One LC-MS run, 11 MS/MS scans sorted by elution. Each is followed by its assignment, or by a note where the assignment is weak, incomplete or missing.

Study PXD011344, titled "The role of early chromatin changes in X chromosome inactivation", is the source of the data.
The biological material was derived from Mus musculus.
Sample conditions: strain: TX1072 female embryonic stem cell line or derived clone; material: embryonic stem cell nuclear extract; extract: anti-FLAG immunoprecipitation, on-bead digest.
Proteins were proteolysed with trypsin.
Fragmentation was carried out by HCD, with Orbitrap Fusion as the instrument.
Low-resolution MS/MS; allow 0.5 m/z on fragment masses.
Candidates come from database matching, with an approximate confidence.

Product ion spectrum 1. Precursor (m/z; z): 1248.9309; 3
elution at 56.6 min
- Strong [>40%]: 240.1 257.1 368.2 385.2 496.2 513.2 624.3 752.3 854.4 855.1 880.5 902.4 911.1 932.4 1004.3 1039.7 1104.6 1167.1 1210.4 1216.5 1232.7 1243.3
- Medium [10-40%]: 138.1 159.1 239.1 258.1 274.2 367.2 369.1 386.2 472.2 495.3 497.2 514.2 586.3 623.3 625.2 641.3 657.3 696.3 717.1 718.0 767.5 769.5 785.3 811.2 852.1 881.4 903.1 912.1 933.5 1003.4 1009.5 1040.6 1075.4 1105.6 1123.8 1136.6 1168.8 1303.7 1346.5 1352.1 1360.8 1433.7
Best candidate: QQQQQQQQQQQQEAWLSSTSLQTAFQANHSTK selected as M+1
Probability correct: 0.65
Alternatives: QQQQQQQ(deam)QQQQQEAWLSSTSLQTAFQANHSTK 0.05; QQQQQQQQQQQQEAWLSSTSLQ(deam)TAFQANHSTK 0.05
Peaks accounted for under the best match: 159.1 is W immonium | 239.1 is b2-H2O | 257.1 is b2 | 367.2 is b3-H2O | 385.2 is b3 | 386.2 is b3 isotope | 472.2 is y4 | 495.3 is b4-H2O | 513.2 is b4 | 586.3 is y5 | 623.3 is b5-H2O | 641.3 is b5 | 657.3 is y6 | 717.1 is y13^2 | 769.5 is b6 or b12^2 | 785.3 is y7 | 811.2 is y15^2 | 854.4 is y16^2 | 911.1 is y17^2 | 932.4 is y8 | 933.5 is y8 isotope | 1003.4 is y9 | 1004.3 is y18^2 | 1039.7 is y19^2 | 1104.6 is y10 | 1105.6 is y10 isotope | 1232.7 is y11

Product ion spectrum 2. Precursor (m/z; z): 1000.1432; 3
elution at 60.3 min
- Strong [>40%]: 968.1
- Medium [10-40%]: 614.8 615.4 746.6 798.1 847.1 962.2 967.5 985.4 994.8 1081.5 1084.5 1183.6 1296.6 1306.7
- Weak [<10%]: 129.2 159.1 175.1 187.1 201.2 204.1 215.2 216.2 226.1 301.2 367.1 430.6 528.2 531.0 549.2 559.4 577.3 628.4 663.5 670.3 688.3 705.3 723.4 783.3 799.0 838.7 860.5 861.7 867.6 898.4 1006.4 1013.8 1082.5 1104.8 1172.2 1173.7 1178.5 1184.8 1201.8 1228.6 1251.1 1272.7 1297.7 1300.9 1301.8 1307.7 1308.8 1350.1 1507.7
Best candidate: DANPTPTRDLPQPSLS(ph)PASLHSQGFER
Probability correct: 0.85
Alternatives: DANPTPTRDLPQPS(ph)LSPASLHSQGFER 0.10
Peaks accounted for under the best match: 159.1 is a2 | 175.1 is y1 | 187.1 is b2 | 226.1 is y3^2 | 301.2 is b3 | 531.0 is y9^2 | 614.8 is y11^2 | 705.3 is y6-H2O | 723.4 is y6 | 798.1 is y15-H3PO4^2 or y14^2 | 847.1 is y15^2 | 860.5 is y7 | 962.2 is y26^3 | 967.5 is p-H3PO4^3 | 1013.8 is b19^2 | 1081.5 is b10 | 1082.5 is b10 isotope | 1178.5 is b11 | 1228.6 is y11 | 1300.9 is y24-H3PO4^2 or y23^2 | 1306.7 is b12 | 1307.7 is b12 isotope

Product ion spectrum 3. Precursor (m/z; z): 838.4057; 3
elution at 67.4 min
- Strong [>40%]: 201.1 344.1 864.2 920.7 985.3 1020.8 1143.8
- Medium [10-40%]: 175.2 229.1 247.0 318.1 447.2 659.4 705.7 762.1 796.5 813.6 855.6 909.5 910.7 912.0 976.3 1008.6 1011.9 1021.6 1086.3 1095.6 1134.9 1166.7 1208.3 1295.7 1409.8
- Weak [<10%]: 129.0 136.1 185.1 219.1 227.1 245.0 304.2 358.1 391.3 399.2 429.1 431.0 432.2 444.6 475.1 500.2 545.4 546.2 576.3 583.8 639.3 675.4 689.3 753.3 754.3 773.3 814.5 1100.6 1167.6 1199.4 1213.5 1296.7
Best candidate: none found

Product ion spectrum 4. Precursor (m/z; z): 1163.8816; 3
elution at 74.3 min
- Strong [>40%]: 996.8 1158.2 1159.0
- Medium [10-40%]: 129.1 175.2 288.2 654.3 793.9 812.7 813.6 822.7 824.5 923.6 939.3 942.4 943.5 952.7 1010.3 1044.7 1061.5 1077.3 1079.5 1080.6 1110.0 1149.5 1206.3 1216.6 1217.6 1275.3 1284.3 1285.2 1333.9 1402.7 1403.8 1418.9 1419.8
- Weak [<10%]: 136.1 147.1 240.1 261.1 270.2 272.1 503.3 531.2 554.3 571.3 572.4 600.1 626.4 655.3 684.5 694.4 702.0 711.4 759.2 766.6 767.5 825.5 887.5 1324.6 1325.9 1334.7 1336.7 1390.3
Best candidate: YPIEHGIITNW(diox)DDMEKIWHHTFYNELR
Probability correct: 0.45
Peaks accounted for: 175.2 is y1 | 261.1 is b2 | 270.2 is y2-H2O | 288.2 is y2 | 503.3 is b4 | 531.2 is y4 | 694.4 is y5 | 702.0 is y10^2 | 793.9 is b13^2 | 822.7 is y18^3 or y12^2 | 824.5 is y6-NH3 | 825.5 is y6-NH3 isotope | 923.6 is b8 or b15^2 | 942.4 is y7 | 943.5 is y7 isotope | 952.7 is y14^2 | 996.8 is y23^3 | 1010.3 is y15^2 | 1044.7 is b17^2 | 1061.5 is y8-H2O | 1077.3 is y25^3 | 1079.5 is y8 | 1080.6 is y8 isotope | 1158.2 is p-H2O^3 | 1206.3 is b19^2 | 1216.6 is y9 | 1217.6 is y9 isotope | 1284.3 is y19^2 | 1402.7 is y10 | 1403.8 is y10 isotope

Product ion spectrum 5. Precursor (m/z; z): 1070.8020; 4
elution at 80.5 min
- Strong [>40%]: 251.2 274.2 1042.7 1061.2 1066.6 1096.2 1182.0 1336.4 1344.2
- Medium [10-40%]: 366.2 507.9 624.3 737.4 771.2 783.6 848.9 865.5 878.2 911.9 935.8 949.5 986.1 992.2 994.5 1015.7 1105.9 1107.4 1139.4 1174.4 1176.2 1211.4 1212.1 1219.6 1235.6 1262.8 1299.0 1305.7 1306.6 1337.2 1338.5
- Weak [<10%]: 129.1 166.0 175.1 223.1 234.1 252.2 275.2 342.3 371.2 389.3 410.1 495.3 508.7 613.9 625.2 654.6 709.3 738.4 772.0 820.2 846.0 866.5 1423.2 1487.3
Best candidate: LHDEEIQELQAQIQEQHVQIDVDVSKPDLTAALRDVR selected as M+1
Probability correct: 0.45
Alternatives: LHDEEIQELQAQIQEQHVQ(deam)IDVDVSKPDLTAALRDVR 0.15; LHDEEIQELQAQ(deam)IQEQHVQIDVDVSKPDLTAALRDVR 0.10; LHDEEIQELQAQIQEQ(deam)HVQIDVDVSKPDLTAALRDVR 0.10
Peaks accounted for under the best match: 175.1 is y1 | 223.1 is a2 | 234.1 is b2-NH3 | 251.2 is b2 | 274.2 is y2 | 366.2 is b3 | 371.2 is y3-H2O | 389.3 is y3 | 495.3 is b4 | 507.9 is y9^2 | 613.9 is y11^2 | 624.3 is b5 | 625.2 is b5 isotope | 737.4 is b6 | 738.4 is b6 isotope | 771.2 is y14^2 | 783.6 is y7-NH3 or y21^3 | 865.5 is b7 | 866.5 is b7 isotope | 878.2 is y16^2 | 935.8 is y17^2 | 949.5 is y25^3 | 992.2 is y18^2 or y26^3 | 994.5 is b8 | 1015.7 is y27^3 | 1096.2 is y29^3 | 1105.9 is y20^2 | 1139.4 is y30^3 | 1174.4 is y21^2 | 1182.0 is y31^3 | 1219.6 is y32^3 | 1235.6 is b10 | 1305.7 is y34^3 | 1336.4 is b35^3 | 1423.2 is y25^2 | 1487.3 is y26^2

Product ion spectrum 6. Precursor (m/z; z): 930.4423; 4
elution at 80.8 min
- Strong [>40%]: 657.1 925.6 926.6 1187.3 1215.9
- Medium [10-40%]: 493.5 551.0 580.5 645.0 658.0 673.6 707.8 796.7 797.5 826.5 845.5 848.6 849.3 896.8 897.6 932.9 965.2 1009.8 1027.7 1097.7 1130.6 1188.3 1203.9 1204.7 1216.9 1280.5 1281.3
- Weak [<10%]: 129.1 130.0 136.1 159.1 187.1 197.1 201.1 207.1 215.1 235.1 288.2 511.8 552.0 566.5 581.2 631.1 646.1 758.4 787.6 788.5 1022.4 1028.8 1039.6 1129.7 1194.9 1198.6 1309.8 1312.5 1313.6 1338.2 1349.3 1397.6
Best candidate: ALDRLQEVPHEGPMCDLLWSDPDDRGGWGISPR(cit)
Probability correct: 0.20
Alternatives: ALDRLQEVPHEGPMCDLLWSDPDDR(cit)GGWGISPR 0.10
Peaks accounted for under the best match: 511.8 is b9^2 | 580.5 is b10^2 | 645.0 is b11^2 | 673.6 is b12^2 or b18^3 | 758.4 is y14^2 | 787.6 is b14^2 | 826.5 is b7 | 896.8 is b16^2 | 897.6 is a8 | 925.6 is b8 | 1009.8 is b18^2 | 1022.4 is y18^2 or b9 | 1187.3 is y21^2 | 1194.9 is b21-H2O^2 | 1198.6 is y11-H2O | 1203.9 is b21^2 | 1215.9 is y22^2 | 1280.5 is y23^2 | 1309.8 is b23^2 | 1349.3 is y24^2 | 1397.6 is y25^2

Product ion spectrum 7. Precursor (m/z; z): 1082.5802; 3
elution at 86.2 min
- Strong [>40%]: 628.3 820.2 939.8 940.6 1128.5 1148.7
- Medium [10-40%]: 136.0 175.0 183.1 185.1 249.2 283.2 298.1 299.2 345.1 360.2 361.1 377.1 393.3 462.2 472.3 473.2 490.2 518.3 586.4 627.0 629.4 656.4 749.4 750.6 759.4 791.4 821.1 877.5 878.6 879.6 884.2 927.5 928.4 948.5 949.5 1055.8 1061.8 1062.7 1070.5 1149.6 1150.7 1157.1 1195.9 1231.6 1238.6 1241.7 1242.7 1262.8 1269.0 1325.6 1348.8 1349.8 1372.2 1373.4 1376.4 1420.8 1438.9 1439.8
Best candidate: IANPVEGSSGRQVTITGSAASISLAQ(deam)YLINAR
Probability correct: 0.30
Alternatives: IANPVEGSSGRQ(deam)VTITGSAASISLAQYLINAR 0.30; IANPVEGSSGRQVTITGSAASISLAQYLINAR selected as M+1 0.25
Peaks accounted for under the best match: 136.0 is Y immonium | 175.0 is y1 | 185.1 is b2 | 360.2 is y3 | 473.2 is y4 | 586.4 is y5 | 749.4 is y6 | 750.6 is y6 isotope | 1262.8 is y11 | 1376.4 is y27^2 | 1420.8 is y13

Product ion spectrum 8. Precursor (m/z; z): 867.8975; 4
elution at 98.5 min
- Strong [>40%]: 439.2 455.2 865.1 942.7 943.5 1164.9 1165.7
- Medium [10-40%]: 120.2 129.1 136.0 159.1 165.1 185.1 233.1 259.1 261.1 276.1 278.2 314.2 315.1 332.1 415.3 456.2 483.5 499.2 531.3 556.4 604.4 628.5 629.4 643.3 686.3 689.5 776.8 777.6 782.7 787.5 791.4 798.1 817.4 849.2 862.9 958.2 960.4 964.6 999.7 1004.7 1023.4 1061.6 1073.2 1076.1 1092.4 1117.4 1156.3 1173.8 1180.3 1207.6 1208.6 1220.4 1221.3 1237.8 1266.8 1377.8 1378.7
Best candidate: FRC(triox)PEALFQPSFLGMESCGIHETTFNSIMK
Probability correct: 0.20
Alternatives: FRCPEALFQPSFLGMESC(triox)GIHETTFNSIMK 0.10
Peaks accounted for under the best match: 120.2 is F immonium | 129.1 is y1-H2O | 261.1 is y2-NH3 | 276.1 is a2 | 278.2 is y2 | 455.2 is b3 | 456.2 is b3 isotope | 689.5 is y12^2 | 849.2 is y15^2 | 942.7 is y17^2 or b16-H2O^2 | 999.7 is y18^2 | 1073.2 is y19^2 | 1156.3 is y21-H2O^2 | 1164.9 is y21^2 | 1207.6 is y10 | 1208.6 is y10 isotope | 1377.8 is y12 | 1378.7 is y12 isotope

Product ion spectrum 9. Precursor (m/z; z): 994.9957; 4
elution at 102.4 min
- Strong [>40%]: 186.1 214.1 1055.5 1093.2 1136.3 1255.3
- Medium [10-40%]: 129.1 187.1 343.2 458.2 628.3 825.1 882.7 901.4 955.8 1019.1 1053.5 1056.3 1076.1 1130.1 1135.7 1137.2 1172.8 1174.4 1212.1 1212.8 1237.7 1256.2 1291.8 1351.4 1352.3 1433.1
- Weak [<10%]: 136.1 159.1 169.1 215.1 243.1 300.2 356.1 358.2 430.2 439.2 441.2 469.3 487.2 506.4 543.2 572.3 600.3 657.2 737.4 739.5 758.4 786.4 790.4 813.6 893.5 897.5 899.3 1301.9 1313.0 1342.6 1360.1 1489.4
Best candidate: NVEDIELWLYEVEGHLASDDYGKDLTN(deam)VQNLQKK
Probability correct: 0.30
Alternatives: NVEDIELWLYEVEGHLASDDYGKDLTNVQNLQKK selected as M+1 0.20; NVEDIELWLYEVEGHLASDDYGKDLTNVQN(deam)LQKK 0.15; NVEDIELWLYEVEGHLASDDYGKDLTNVQ(deam)NLQKK 0.10
Peaks accounted for under the best match: 129.1 is y1-H2O | 136.1 is Y immonium | 159.1 is W immonium | 186.1 is a2 | 214.1 is b2 | 343.2 is b3 | 430.2 is a4 | 441.2 is b4-NH3 | 458.2 is b4 | 543.2 is a5 | 758.4 is y6 | 813.6 is b7 | 955.8 is y25^3 | 1055.5 is y27^3 or y9-H2O | 1076.1 is y19^2 | 1093.2 is y28^3 | 1135.7 is y20-H2O^2 | 1136.3 is y29^3 | 1255.3 is y32^3 | 1301.9 is y11 | 1433.1 is y25^2

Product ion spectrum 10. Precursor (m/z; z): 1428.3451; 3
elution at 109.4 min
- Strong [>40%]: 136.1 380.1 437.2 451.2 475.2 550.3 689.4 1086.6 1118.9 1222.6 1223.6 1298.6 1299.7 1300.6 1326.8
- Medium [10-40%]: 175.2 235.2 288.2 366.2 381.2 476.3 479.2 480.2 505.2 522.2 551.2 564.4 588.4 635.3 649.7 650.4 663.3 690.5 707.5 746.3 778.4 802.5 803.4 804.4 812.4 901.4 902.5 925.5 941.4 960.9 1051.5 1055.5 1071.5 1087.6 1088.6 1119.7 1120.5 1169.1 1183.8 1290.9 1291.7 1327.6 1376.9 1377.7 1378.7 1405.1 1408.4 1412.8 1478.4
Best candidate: LCYVALDFENEM(diox)ATAASSSSLEKSYELPDGQVITIGNER
Probability correct: 0.35
Peaks accounted for: 136.1 is Y immonium | 175.2 is y1 | 380.1 is b3 | 381.2 is b3 isotope | 475.2 is y4 | 476.3 is y4 isotope | 479.2 is b4 | 522.2 is a5 | 550.3 is b5 | 551.2 is b5 isotope | 588.4 is y5 | 635.3 is a6 | 663.3 is b6 | 689.4 is y6 | 690.5 is y6 isotope | 778.4 is b7 | 802.5 is y7 | 803.4 is y7 isotope | 901.4 is y8 | 925.5 is b8 | 1086.6 is y10 | 1087.6 is y10 isotope | 1118.9 is b21^2 | 1290.9 is y24^2 or b24^2 | 1298.6 is y12 | 1299.7 is y12 isotope | 1376.9 is y26^2

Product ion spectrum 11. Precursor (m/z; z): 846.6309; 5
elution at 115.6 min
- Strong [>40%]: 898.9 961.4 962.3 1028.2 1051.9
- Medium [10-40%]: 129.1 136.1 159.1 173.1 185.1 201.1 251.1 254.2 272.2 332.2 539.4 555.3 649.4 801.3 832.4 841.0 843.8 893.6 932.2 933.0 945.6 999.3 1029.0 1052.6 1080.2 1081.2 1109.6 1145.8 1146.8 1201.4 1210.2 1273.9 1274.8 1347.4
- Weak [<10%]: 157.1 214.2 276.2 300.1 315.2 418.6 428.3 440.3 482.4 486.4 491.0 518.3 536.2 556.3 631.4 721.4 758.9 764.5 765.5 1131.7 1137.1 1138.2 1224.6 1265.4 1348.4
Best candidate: YSVWIGGSILASLSTFQQMWISKQEYDESGPSIVHRK selected as M+1
Probability correct: 0.85
Peaks accounted for: 129.1 is y1-H2O | 136.1 is Y immonium | 159.1 is W immonium | 251.1 is b2 | 332.2 is b3-H2O | 440.3 is y3 | 491.0 is y9^2 | 518.3 is b4-H2O | 536.2 is b4 | 539.4 is y4 | 555.3 is y10^2 | 631.4 is b5-H2O | 649.4 is b5 | 721.4 is y6-H2O | 758.9 is y13^2 | 832.4 is b8-H2O | 893.6 is y8 | 898.9 is y22^3 | 932.2 is y23^3 | 945.6 is b9-H2O | 961.4 is y24^3 or b18-H2O^2 | 1028.2 is y26^3 | 1051.9 is y27^3 | 1080.2 is y18^2 | 1109.6 is y10 | 1145.8 is y19^2 | 1224.6 is y11 | 1273.9 is y21^2 | 1347.4 is y22^2